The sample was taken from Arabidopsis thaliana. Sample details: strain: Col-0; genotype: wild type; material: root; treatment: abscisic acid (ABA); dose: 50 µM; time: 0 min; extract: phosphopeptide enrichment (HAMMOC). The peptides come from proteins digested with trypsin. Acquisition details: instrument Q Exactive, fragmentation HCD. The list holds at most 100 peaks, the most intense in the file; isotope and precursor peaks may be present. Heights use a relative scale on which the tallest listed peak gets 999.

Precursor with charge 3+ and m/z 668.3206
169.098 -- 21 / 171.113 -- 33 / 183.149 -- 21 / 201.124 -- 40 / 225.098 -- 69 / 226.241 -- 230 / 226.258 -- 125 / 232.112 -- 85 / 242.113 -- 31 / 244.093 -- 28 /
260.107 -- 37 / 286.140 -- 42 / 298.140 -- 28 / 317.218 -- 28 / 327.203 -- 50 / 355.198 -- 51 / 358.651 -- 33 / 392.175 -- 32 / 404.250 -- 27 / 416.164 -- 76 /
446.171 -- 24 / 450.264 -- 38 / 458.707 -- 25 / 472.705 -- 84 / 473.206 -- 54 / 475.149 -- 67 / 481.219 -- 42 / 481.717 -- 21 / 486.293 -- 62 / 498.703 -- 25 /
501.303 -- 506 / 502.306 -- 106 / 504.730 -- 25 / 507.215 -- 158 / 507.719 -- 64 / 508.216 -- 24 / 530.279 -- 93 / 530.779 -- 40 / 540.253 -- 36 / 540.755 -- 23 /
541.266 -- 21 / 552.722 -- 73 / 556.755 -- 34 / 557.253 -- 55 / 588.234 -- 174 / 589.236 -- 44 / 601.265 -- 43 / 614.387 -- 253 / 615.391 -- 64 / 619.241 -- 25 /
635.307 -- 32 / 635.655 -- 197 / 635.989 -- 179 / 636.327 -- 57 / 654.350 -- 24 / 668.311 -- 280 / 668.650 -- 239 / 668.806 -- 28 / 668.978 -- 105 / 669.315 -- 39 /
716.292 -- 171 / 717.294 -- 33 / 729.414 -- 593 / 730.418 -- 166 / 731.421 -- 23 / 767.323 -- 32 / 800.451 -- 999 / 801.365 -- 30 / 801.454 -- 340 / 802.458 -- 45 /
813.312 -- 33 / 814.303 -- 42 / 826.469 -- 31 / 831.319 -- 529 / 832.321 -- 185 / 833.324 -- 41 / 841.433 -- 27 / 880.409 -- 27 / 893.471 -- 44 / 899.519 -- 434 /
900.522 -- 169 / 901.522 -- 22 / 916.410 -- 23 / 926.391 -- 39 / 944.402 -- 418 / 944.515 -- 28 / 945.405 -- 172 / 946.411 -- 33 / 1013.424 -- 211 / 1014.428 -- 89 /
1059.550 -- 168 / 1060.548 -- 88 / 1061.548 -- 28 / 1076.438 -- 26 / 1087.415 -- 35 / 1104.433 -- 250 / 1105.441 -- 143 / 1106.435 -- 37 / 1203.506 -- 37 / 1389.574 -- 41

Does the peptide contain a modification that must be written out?
The answer is yes: oxidation on M4 and carbamidomethylation on C9.

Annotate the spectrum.
m/z 317.218: y3+
m/z 404.250: y4+
m/z 501.303: y5+
m/z 614.387: y6+
m/z 729.414: y7+
m/z 800.451: y8+
m/z 899.519: y9+
m/z 450.264: y9++
m/z 1059.550: y10+
m/z 530.279: y10++
m/z 475.149: b4+
m/z 588.234: b5+
m/z 716.292: b6+
m/z 831.319: b7+
m/z 944.402: b8+
m/z 1104.433: b9+
m/z 1203.506: b10+
m/z 1389.574: b12+
m/z 767.323: b7-CH4SO+
m/z 813.312: b7-H2O+
m/z 880.409: b8-CH4SO+
m/z 926.391: b8-H2O+
m/z 1087.415: b9-NH3+
m/z 916.410: a8+
m/z 1076.438: a9+
m/z 171.113: VA internal
m/z 232.112: C[+57.0215]V-CO internal
m/z 242.113: PSG internal
m/z 244.093: QD internal
m/z 260.107: C[+57.0215]V internal
m/z 286.140: VAD internal
m/z 355.198: LPSG internal
m/z 446.171: C[+57.0215]VAD internal
m/z 473.206: PDM[+15.9949]L internal
m/z 601.265: PDM[+15.9949]LQ internal
m/z 502.306: y5+ M+1
m/z 530.779: y10++ M+1
m/z 589.236: b5+ M+1
m/z 615.391: y6+ M+1
m/z 717.294: b6+ M+1
m/z 730.418: y7+ M+1
m/z 731.421: y7+ M+2
m/z 801.454: y8+ M+1
m/z 802.458: y8+ M+2
m/z 832.321: b7+ M+1
m/z 833.324: b7+ M+2
m/z 900.522: y9+ M+1
m/z 901.522: y9+ M+2
m/z 945.405: b8+ M+1
m/z 946.411: b8+ M+2
m/z 1060.548: y10+ M+1
m/z 1061.548: y10+ M+2
m/z 1105.441: b9+ M+1
m/z 1106.435: b9+ M+2

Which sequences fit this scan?
DPDM[+15.9949]LQDLC[+57.0215]VADLPSGIK (fairly high, 85%); else PDDM[+15.9949]LQDLC[+57.0215]VADLPSGIK (very low, 10%)
The peaks leave doubt about the order of one residue pair.